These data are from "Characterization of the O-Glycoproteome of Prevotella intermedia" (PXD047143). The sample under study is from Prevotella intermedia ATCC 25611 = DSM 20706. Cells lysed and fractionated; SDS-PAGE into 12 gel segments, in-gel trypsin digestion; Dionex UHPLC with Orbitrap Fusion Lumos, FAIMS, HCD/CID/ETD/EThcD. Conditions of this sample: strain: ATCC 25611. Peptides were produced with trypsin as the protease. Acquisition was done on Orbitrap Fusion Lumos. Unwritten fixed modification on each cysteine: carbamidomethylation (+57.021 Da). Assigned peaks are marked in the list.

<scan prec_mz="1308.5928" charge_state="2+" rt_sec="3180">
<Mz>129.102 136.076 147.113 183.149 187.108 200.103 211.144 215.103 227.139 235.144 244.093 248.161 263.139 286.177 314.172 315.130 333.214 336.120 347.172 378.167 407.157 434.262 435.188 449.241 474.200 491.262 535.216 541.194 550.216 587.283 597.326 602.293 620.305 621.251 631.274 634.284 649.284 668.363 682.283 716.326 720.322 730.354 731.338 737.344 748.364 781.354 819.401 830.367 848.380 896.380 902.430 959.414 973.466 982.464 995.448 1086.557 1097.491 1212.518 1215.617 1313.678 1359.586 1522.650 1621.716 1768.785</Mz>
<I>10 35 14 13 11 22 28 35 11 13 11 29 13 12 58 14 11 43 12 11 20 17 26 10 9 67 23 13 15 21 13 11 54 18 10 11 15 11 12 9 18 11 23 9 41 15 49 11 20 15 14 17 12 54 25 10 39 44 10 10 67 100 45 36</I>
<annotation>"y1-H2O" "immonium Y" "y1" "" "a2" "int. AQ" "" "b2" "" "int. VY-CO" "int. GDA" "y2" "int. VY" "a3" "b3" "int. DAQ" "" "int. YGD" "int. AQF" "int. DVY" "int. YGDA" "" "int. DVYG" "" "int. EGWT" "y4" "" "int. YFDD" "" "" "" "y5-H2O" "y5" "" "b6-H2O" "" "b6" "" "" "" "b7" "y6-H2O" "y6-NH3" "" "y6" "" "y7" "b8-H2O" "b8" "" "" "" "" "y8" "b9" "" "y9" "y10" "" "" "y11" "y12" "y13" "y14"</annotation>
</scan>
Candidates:
1) VDVYGDAQFVYFDDYAQEGWTK | probable
Molecular formula: C122H162N26O39; Monoisotopic mass: 2615.1492 Da; Bonds covered: 17 of 21